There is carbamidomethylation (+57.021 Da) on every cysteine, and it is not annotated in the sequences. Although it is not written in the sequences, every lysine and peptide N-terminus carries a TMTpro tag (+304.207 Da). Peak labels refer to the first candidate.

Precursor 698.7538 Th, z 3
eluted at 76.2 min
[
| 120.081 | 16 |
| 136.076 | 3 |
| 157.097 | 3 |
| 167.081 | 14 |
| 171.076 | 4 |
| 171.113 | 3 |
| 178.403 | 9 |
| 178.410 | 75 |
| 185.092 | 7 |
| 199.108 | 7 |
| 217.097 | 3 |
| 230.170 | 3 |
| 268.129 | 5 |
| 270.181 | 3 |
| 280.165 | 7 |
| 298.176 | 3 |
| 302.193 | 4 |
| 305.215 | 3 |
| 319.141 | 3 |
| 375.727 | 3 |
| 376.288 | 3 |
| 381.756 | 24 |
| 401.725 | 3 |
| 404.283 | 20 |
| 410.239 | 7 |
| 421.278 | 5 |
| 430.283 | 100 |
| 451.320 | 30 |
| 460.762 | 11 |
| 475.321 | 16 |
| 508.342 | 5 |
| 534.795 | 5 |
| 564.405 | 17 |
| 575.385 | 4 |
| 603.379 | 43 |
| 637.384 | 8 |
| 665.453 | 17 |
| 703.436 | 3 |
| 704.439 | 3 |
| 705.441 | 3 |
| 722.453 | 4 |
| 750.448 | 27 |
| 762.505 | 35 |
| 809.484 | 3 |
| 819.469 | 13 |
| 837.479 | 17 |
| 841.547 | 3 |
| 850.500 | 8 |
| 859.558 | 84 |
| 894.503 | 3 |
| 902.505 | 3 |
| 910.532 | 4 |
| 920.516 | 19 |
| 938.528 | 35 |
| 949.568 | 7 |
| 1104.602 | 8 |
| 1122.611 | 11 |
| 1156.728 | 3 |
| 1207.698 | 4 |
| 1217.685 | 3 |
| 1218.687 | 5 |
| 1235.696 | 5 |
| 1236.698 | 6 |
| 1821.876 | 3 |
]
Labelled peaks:
m/z 451.320: y1
m/z 564.405: y2
m/z 665.453: y3
m/z 762.505: y4
m/z 381.756: y4^2
m/z 859.558: y5
m/z 430.283: y5^2
m/z 1156.728: y8
m/z 404.283: b1
m/z 475.321: b2
m/z 603.379: b3
m/z 750.448: b4
m/z 837.479: b5
m/z 938.528: b6
m/z 1122.611: b8
m/z 1235.696: b9
m/z 841.547: y5-18
m/z 421.278: y5-18^2
m/z 819.469: b5-18
m/z 920.516: b6-18
m/z 1104.602: b8-18
m/z 1217.685: b9-18
m/z 376.288: a1
m/z 575.385: a3
m/z 722.453: a4
m/z 809.484: a5
m/z 910.532: a6
m/z 1207.698: a9
m/z 157.097: int(PS-28)
m/z 167.081: int(PS-18)
m/z 171.113: int(TP-28)
m/z 185.092: int(PS)
m/z 199.108: int(TP)
m/z 280.165: int(PSL-18)
m/z 298.176: int(PSL)
m/z 120.081: imm(F)
m/z 305.215: tag ion
m/z 1236.698: b9 13C
Peptide: VAQFSTPSLPPTLK [firm]
Molecular formula: C85[13C]14H162N18[15N]4O26 | Mass error: +0.7 ppm | Intensity explained: 77% | Backbone bonds with an ion: 12 of 13 | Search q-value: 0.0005 | Source protein: Acylamino-acid-releasing enzyme (APEH, P13798) | Location: 421-434 | Taxon: Homo sapiens | Neutral mass: 2093.240 Da | Peptide ends: one end was not made by the enzyme | Order taken from the database: P7-S8

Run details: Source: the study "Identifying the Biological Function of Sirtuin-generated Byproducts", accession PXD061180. Species: Homo sapiens. Conditions of this sample: strain: HCT116; material: cell lysate; extract: soluble fraction after 48-58 °C heat gradient; multiplexed treatments: water control, O-acetyl-ADP-ribose, ADP-ribose, nicotinamide, NAD, AMP (1 mM each). Protease: trypsin. These are HCD spectra acquired on Orbitrap Fusion Lumos.